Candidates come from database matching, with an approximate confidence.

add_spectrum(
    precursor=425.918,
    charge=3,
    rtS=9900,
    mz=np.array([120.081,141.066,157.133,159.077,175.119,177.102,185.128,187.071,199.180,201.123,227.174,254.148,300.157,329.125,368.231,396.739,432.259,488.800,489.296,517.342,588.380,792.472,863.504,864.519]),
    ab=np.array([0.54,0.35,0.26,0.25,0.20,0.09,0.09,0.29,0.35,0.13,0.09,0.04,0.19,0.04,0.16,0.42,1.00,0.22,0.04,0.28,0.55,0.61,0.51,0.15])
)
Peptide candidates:
1. ADLLAGFATLKR: confident, 99%
Modified residues: none
Elemental formula: C58H98N16O16
Backbone bonds with an ion: 8 of 11
Species: Pseudomonas putida
Matched peaks:
175.119  y1
517.342  y4
588.380  y5
368.231  y6^2+
792.472  y7
396.739  y7^2+
863.504  y8
432.259  y8^2+
488.800  y9^2+
187.071  b2
300.157  b3
159.077  a2
157.133  int. LA-CO
185.128  int. LA
199.180  int. LL-CO
227.174  int. LL
120.081  imm. F

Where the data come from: Sample: Pseudomonas putida KT2440. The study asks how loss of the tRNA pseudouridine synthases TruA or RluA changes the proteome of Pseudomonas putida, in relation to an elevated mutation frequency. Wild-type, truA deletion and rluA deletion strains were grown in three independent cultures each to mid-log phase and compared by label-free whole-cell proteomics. Recorded for this sample: strain: PaW85 (KT2440 isogenic); material: whole cells; genotype: truA deletion; medium: M9 glucose + casamino acids; time: mid-log phase. The proteins had been digested by trypsin. What were the spectra measured on? LTQ Orbitrap XL.